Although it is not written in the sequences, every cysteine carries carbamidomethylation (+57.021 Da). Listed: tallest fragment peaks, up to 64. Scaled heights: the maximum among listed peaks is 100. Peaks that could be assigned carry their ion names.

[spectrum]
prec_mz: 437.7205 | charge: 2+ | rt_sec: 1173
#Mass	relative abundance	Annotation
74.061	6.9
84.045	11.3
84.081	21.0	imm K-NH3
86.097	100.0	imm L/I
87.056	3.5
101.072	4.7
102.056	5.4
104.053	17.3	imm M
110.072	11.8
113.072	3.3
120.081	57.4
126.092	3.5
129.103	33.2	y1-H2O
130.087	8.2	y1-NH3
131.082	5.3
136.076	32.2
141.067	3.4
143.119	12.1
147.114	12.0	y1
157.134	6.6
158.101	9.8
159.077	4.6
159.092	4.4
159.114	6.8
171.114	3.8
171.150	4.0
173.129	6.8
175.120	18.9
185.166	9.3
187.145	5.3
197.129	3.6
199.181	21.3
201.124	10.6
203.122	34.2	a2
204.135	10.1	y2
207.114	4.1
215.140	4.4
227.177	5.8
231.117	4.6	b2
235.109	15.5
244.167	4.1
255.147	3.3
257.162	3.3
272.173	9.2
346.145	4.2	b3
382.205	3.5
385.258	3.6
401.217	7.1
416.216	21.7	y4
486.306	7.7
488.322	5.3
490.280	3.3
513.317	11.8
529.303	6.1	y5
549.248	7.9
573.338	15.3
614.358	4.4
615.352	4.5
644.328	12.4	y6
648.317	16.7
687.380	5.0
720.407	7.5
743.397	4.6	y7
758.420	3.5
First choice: MVDLPDGK
Confidence: 99%
Not ruled out: none in contention
PTMs: none | Molecular formula: C37H63N9O13S | Matched intensity: 40% | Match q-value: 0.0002 | Precursor neutral mass: 873.426 Da

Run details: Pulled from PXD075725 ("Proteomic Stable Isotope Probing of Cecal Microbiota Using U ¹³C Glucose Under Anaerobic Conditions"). Experimental condition: organism: mouse cecal microbiota; treatment: 100% U-13C glucose labelling; medium: deoxygenated M9 medium with 0.3 g/L sodium thioglycolate; setting: anaerobic incubation. Proteins were digested with trypsin. MS instrument: Orbitrap Fusion Lumos | fragmentation: HCD.